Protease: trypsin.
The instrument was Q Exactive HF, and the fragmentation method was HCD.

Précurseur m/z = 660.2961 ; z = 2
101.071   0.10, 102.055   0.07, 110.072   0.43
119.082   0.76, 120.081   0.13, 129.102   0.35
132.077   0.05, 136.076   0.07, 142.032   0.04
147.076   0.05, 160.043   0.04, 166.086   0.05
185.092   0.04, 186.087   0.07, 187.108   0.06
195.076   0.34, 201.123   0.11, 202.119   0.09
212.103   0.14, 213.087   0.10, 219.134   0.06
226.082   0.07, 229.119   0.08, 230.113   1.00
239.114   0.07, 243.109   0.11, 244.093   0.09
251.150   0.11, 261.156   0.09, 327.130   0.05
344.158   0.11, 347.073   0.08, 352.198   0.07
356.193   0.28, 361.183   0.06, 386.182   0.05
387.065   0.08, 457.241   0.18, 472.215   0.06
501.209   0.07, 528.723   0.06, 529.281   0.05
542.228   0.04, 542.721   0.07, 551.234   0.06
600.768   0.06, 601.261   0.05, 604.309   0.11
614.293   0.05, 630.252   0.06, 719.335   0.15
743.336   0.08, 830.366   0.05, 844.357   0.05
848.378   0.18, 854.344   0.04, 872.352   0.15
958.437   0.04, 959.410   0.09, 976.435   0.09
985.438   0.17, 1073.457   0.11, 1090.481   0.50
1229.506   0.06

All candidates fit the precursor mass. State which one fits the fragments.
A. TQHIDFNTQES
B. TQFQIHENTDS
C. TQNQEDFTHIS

Option C.

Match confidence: very strong
Matched peaks: imm. Q (101.071); imm. E (102.055); imm. H (110.072); imm. F (120.081); y2-H2O (201.123); a2 (202.119); b2-H2O (212.103); b2-NH3 (213.087); y2 (219.134); b2 (230.113); int TH (239.114); int QN (243.109); int HI (251.150); b3-NH3 (327.130); b3 (344.158); int THI (352.198); y3 (356.193); int FTH (386.182); y4 (457.241); b4 (472.215); int DFTH (501.209); b9-H2O²⁺ (542.228); b9-NH3²⁺ (542.721); b9²⁺ (551.234); y10-H2O²⁺ (600.768); b5 (601.261); y5 (604.309); y6 (719.335); y7-H2O (830.366); y7 (848.378); y8-NH3 (959.410); y8 (976.435); y9-NH3 (1073.457); y9 (1090.481)